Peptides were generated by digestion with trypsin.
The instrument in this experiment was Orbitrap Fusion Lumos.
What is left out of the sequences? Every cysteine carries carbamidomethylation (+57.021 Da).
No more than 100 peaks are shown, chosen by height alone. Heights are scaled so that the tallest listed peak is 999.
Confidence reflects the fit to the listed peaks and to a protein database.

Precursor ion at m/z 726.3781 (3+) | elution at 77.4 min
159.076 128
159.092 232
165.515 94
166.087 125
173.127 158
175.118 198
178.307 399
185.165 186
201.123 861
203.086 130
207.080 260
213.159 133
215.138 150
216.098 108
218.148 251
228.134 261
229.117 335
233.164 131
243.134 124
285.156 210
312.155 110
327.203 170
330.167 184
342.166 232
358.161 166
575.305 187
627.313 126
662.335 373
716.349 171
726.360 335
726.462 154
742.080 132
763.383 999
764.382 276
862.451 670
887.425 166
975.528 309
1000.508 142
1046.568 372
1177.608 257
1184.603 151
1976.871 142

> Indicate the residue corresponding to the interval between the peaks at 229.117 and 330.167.
The residue matching the gap of 101.050 is threonine (T), residue mass 101.048.

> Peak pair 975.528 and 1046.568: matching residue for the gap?
The spacing of 71.040 matches alanine (A), whose residue mass is 71.037.

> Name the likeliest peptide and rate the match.
DLTSWINGIMALVTSDELAK, 99%

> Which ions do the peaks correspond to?
159.092: immonium W
185.165: int LV-CO
201.123: a2
203.086: int MA
213.159: int LV
215.138: int LT
218.148: y2
228.134: int IN
229.117: b2
243.134: int EL
285.156: int ING
312.155: b3-H2O
330.167: b3
358.161: int DEL
575.305: y5
662.335: y6
716.349: b6
763.383: y7
764.382: y7 13C
862.451: y8
887.425: b8
975.528: y9
1000.508: b9
1046.568: y10
1177.608: y11